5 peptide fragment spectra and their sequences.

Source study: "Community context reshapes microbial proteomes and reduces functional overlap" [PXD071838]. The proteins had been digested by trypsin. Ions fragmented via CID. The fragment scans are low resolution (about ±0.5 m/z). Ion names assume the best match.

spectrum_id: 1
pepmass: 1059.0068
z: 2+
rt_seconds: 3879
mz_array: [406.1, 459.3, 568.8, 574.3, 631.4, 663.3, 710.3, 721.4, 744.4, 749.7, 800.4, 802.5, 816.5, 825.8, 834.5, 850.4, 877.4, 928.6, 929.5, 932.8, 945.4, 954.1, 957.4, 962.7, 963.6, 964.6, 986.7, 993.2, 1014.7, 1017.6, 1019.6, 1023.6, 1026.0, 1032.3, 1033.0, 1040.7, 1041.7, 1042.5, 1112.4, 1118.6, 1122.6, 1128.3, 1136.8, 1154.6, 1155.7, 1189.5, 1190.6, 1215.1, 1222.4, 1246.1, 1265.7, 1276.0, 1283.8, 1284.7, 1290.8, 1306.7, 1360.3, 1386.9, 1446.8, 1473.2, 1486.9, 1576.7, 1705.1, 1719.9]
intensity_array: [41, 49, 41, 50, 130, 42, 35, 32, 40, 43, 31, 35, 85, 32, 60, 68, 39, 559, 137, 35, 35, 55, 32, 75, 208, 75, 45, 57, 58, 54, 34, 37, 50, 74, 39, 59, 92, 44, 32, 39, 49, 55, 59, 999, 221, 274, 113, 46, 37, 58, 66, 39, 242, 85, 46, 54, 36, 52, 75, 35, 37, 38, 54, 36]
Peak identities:
459.3	y5
574.3	y6
631.4	y7
744.4	y8
928.6	y10
1154.6	y12
1283.8	y13
1446.8	y14
834.5	b7
963.6	b8
1189.5	b10
1486.9	b13
1040.7	y11-17
1136.8	y12-18
1265.7	y13-18
816.5	b7-18
945.4	b8-18
929.5	y10 iso1
964.6	b8 iso1
1155.7	y12 iso1
1190.6	b10 iso1
1284.7	y13 iso1
Leading candidate: LADIEEYEPEPSLGN(+0.98)GGLGR
Conf.: 90%
Explained intensity: 65%; Backbone bonds with an ion: 8 of 19; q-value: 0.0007; Protein: Alpha-1,4 glucan phosphorylase (SAMN02745229_03472, A0A1M6D8T3); Residues: 99-118; Taxon: Butyrivibrio fibrisolvens; Residues the ladder does not order: L1-E6, P9-E10, P11-S12, G16-R20

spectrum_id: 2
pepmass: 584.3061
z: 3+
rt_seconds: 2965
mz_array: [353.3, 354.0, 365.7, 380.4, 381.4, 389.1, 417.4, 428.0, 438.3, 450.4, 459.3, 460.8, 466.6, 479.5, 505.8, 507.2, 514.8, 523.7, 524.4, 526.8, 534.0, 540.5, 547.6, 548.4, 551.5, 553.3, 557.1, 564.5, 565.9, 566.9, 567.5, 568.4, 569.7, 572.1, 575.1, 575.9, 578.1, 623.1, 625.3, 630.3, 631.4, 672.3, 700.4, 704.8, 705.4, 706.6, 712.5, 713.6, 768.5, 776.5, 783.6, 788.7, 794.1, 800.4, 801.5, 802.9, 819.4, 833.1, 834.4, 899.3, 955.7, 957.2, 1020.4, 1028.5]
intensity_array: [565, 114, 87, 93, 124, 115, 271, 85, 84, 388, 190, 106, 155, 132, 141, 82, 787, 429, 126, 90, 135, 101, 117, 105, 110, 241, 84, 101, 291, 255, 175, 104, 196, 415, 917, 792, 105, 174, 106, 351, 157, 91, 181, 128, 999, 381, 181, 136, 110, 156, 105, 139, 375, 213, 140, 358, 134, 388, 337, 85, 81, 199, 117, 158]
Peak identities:
381.4	y3
705.4	y6
776.5	y7
417.4	y8(2+)
819.4	b7
523.7	b10(2+)
572.1	b11(2+)
802.9	b15(2+)
514.8	b10-18(2+)
794.1	b15-18(2+)
706.6	y6 iso1
Leading candidate: EFKVEAN(+0.98)VGAPQVAYK
Conf.: 95%
Explained intensity: 31%; Backbone bonds with an ion: 7 of 15; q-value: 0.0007; Residues the ladder does not order: E1-N7, Q12-V13, A14-Y15

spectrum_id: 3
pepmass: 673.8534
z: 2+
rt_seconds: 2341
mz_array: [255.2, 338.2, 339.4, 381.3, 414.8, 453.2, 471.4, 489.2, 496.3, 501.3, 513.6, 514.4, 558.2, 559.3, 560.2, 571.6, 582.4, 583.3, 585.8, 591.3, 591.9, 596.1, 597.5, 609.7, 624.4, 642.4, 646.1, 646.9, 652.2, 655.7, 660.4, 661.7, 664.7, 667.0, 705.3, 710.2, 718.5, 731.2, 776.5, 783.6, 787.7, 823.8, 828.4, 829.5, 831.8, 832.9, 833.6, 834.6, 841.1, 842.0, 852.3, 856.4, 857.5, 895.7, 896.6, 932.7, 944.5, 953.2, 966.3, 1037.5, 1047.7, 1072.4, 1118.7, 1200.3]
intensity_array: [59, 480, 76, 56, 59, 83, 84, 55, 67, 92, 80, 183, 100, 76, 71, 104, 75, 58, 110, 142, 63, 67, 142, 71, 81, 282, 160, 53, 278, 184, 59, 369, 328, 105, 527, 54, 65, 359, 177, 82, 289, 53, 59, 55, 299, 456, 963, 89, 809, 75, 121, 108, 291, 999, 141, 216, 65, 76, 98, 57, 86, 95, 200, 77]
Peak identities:
381.3	y3
705.3	y6
776.5	y7
833.6	y8
932.7	y9
1047.7	y10
1118.7	y11
514.4	b5
642.4	b7
591.3	y5-17
496.3	b5-18
624.4	b7-18 or y12(2+)
664.7	prec-18(2+)
834.6	y8 iso1
Leading candidate: VEAN(+0.98)VGAPQVAYK
Conf.: 98%
Explained intensity: 30%; Backbone bonds with an ion: 7 of 12; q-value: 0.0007; Residues the ladder does not order: V1-E2, P8-V10, A11-K13

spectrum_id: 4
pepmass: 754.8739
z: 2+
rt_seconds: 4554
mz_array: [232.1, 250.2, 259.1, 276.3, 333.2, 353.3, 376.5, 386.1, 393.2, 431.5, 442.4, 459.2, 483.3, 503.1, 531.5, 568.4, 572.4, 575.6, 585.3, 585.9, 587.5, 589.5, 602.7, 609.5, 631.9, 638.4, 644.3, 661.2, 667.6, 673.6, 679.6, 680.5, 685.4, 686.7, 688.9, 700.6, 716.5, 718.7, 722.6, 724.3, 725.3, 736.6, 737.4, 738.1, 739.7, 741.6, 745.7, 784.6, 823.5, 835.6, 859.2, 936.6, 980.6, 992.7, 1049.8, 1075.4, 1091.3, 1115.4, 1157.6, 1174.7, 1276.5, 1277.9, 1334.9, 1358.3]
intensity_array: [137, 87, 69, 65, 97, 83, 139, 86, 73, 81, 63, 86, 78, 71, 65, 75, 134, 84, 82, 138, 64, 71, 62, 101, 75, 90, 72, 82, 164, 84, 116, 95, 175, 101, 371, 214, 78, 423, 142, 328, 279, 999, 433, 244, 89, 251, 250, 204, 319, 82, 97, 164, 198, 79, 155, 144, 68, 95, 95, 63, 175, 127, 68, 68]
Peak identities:
232.1	y2
333.2	y3
609.5	y5
724.3	y6
823.5	y7
936.6	y8
1049.8	y9
1277.9	y11
459.2	b4
572.4	b5
685.4	b6
784.6	b7
1157.6	b10-18
745.7	prec-18(2+)
Leading candidate: DDEVLIVDEFTGR with an M+1 precursor
Conf.: 99%
Explained intensity: 25%; Backbone bonds with an ion: 8 of 12; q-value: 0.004; Residues the ladder does not order: E3-V4, E9-F10, G12-R13

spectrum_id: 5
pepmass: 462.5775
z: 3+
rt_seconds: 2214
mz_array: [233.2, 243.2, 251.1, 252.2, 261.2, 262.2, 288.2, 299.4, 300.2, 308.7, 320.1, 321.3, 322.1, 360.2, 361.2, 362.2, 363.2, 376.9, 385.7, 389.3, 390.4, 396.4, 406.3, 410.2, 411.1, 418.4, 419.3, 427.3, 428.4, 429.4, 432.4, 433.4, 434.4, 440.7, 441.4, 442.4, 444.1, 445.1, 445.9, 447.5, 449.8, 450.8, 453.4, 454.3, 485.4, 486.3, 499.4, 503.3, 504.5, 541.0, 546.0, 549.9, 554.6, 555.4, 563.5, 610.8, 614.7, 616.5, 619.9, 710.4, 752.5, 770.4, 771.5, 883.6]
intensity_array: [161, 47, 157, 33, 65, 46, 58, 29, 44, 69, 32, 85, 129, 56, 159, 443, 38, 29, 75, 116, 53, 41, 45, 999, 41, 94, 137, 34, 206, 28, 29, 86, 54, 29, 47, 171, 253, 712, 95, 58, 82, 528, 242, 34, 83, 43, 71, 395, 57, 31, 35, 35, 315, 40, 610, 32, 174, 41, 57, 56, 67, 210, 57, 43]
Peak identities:
288.2	y2
389.3	y3
503.3	y4
616.5	y5
563.5	y10(2+)
619.9	y11(2+)
261.2	b2
321.3	b6(2+)
770.4	b7
385.7	b7(2+)
442.4	b8(2+)
499.4	b9(2+)
549.9	b10(2+)
485.4	y4-18
554.6	y10-18(2+)
433.4	b8-18(2+)
233.2	a2
504.5	y4 iso1
771.5	b7 iso1
Leading candidate: FIAHN(+0.98)GEINTIR
Conf.: 90%
Explained intensity: 33%; Backbone bonds with an ion: 7 of 11; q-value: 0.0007; Protein: Glutamate synthase (Ferredoxin) (SAMN02745229_03895, A0A1M6FDK2); Residues: 247-258; Taxon: Butyrivibrio fibrisolvens; Residues the ladder does not order: A3-G6, I11-R12